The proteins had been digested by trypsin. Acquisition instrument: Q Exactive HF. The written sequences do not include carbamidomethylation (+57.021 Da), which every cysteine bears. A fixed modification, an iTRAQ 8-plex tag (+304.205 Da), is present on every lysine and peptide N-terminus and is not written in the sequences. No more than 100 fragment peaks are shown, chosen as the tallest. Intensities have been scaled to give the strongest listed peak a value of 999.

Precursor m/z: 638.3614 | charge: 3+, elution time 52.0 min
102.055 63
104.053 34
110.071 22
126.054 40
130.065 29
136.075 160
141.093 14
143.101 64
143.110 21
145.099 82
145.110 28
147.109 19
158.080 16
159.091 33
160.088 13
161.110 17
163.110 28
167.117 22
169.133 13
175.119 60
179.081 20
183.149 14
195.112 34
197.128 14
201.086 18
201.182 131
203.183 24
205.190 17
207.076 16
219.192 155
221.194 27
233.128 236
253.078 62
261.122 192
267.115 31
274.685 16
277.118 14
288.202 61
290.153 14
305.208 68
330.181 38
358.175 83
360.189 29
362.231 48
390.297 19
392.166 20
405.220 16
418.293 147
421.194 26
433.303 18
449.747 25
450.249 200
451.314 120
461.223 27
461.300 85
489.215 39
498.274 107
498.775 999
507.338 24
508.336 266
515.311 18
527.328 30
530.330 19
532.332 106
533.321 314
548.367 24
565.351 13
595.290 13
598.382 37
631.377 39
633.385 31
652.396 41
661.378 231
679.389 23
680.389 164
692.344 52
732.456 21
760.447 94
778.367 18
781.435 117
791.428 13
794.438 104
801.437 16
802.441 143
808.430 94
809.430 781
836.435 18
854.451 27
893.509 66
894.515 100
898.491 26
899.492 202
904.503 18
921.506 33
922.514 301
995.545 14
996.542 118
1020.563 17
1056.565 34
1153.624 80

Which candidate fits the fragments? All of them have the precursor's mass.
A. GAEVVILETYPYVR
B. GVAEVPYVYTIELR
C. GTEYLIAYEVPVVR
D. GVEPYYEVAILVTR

Answer B: GVAEVPYVYTIELR. Matched b and y fragment ions: 5 for A, 14 for B, 3 for C and 3 for D.

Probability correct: 0.99
Fragment assignments: b4 = 661.378, immonium Y = 136.075, b3 = 532.332, y6 = 794.438, b5 = 760.447, b2 = 461.300, y9 = 1153.624, y7 = 893.509, immonium E = 102.055, y2 = 288.202, y1 = 175.119, b1 = 362.231, y5 = 631.377, y8 = 1056.565, a4 = 633.385, a5 = 732.456, y4 = 530.330, a2 = 433.303, b7 = 1020.563